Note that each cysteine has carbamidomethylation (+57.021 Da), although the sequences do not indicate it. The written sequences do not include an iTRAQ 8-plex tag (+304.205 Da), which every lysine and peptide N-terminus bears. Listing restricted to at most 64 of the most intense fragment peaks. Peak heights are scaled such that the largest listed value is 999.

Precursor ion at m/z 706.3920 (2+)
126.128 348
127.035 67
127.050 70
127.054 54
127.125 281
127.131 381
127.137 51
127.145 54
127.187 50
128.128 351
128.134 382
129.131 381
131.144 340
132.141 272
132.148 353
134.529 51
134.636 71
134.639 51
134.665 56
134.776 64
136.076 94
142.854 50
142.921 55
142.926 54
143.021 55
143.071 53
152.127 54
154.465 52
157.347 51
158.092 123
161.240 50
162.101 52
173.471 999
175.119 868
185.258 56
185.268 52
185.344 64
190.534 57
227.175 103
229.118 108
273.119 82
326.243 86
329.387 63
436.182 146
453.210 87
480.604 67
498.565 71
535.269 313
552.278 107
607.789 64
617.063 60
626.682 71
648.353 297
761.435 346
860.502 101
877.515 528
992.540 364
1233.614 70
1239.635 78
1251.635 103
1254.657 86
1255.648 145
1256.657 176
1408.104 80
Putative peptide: DDILVVYDR
Match probability: 0.99
Modifications: only the fixed ones; Elemental formula: C56[13C]7H102N15[15N]O20; Theoretical neutral mass: 1410.7661 Da; Share of listed intensity explained: 34%; Bonds covered: 7 of 8; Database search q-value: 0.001; Protein match: Thiosulfate sulfurtransferase TUM1 (TUM1, Q08686); Order not shown by the fragments: Y7-D8
Explained peaks: y1 at 175.119; y7 at 877.515; y8 at 992.540; b4 at 761.435; b2 at 535.269; b3 at 648.353; y3-NH3 at 436.182; y1-NH3 at 158.092; y4 at 552.278; b5 at 860.502; Imm-Y at 136.076; y3 at 453.210; int ILV at 326.243; y2-NH3 at 273.119

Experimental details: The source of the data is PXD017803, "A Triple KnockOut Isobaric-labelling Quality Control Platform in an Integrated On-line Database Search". Sample from Saccharomyces cerevisiae. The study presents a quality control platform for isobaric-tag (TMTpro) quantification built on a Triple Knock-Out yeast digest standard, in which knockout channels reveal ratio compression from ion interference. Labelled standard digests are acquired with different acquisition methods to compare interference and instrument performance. Peptides were produced with trypsin as the protease. Fragmentation technique: HCD.